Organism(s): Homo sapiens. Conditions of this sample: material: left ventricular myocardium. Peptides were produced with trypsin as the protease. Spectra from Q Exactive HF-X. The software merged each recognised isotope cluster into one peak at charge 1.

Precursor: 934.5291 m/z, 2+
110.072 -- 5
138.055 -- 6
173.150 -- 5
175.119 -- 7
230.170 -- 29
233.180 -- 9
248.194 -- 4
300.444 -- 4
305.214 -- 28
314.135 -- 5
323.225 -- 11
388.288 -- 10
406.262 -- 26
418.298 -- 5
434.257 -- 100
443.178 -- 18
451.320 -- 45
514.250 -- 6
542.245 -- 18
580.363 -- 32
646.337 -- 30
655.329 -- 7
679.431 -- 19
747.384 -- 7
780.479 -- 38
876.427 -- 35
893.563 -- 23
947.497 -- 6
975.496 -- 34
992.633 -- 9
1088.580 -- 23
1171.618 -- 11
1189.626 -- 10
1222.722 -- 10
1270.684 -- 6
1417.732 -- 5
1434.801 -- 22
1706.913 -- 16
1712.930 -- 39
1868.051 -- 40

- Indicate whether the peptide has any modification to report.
  Yes. Reportable: a TMTpro tag on the N-terminus and a TMTpro tag on K11.

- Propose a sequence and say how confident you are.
  [TMTpro]-EPDTEVITVEK[TMTpro] (secure)

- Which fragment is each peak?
  305.214: intact tag
314.135: int. PDT
406.262: a1
434.257: b1
443.178: int. PDTE
451.320: y1
542.245: int. PDTEV
580.363: y2
646.337: b3
655.329: int. PDTEVI
679.431: y3
747.384: b4
780.479: y4
876.427: b5
893.563: y5
947.497: a6
975.496: b6
992.633: y6
1088.580: b7
1171.618: b8-H2O
1189.626: b8
1222.722: y8
1270.684: b9-H2O
1417.732: b10
1434.801: y10
1868.051: parent

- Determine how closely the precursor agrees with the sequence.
  The calculated m/z equals 934.5291; accordingly, the error equals 0.0 ppm.

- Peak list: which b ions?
  b1, b3, b4, b5, b6, b7, b8 and b10.

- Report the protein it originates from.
  Bcl-2-like protein 13 (BCL2L13, Q9BXK5), residues 359 to 369.

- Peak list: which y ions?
  y1, y2, y3, y4, y5, y6, y8 and y10.